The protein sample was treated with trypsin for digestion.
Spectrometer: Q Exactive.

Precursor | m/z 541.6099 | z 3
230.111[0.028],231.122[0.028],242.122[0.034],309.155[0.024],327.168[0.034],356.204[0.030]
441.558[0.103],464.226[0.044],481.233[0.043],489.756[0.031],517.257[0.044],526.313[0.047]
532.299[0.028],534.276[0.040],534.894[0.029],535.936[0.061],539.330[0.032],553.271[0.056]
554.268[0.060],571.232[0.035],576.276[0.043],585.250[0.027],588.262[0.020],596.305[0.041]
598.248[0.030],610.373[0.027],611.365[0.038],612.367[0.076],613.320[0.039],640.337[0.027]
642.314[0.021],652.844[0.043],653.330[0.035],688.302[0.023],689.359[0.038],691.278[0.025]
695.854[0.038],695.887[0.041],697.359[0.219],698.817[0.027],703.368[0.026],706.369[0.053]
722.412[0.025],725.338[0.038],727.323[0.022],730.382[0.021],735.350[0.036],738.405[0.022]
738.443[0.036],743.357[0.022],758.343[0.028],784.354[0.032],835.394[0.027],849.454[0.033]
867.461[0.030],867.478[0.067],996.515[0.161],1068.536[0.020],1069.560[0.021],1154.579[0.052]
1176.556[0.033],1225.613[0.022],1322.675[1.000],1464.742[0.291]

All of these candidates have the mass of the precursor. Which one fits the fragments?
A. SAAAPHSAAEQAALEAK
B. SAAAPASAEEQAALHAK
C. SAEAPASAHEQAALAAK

B, sequence SAAAPASAEEQAALHAK. b and y ions that find a matching peak: 6 for A, 12 for B and 1 for C.

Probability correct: 99%
Annotation: [(230.111, "b3"), (327.168, "int. APAS"), (489.756, "y9-H2O++"), (534.276, "y10++"), (535.936, "precursor-NH3+++"), (539.330, "y5"), (585.250, "int. PASAEE"), (610.373, "y6"), (613.320, "y12++"), (652.844, "y13-H2O++"), (653.330, "y13-NH3++"), (697.359, "y14++"), (849.454, "y8-H2O"), (867.461, "y8"), (996.515, "y9"), (1154.579, "y11"), (1225.613, "y12"), (1322.675, "y13"), (1464.742, "y15")]